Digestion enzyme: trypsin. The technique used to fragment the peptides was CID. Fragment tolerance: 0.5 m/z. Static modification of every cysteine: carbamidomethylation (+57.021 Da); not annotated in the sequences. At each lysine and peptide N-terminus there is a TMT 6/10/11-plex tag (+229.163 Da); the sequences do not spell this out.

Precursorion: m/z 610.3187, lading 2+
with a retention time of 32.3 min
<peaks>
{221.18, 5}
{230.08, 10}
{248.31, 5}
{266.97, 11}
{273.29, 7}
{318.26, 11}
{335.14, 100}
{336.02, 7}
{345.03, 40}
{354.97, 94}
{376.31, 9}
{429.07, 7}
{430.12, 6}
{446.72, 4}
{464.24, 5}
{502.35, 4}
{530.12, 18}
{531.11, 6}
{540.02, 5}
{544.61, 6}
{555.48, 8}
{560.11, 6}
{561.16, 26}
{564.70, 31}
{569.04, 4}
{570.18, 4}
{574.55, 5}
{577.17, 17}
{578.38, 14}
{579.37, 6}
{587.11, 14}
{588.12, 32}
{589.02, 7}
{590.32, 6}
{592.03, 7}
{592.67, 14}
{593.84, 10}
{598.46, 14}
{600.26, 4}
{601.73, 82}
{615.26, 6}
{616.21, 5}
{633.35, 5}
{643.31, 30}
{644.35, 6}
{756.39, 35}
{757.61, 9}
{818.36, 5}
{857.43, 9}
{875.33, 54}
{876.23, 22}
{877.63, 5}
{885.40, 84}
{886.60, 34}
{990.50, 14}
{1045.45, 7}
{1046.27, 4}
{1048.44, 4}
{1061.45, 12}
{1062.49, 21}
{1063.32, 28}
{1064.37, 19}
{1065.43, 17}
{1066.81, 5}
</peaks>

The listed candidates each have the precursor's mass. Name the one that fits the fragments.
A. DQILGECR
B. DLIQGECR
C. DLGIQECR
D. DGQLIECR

D, sequence DGQLIECR. How many b and y ions match? 7 for A, 7 for B, 8 for C and 11 for D.

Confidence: 0.99
Fragment annotation: 335.14: y2, 464.24: y3, 577.17: y4, 818.36: y6, 875.33: y7, 345.03: b1, 530.12: b3, 643.31: b4, 756.39: b5, 885.40: b6, 1045.45: b7, 560.11: y4-NH3, 615.26: a4, 857.43: a6 or y7-H2O, 531.11: b3 13C, 644.35: b4 13C, 876.23: y7 13C, 1046.27: b7 13C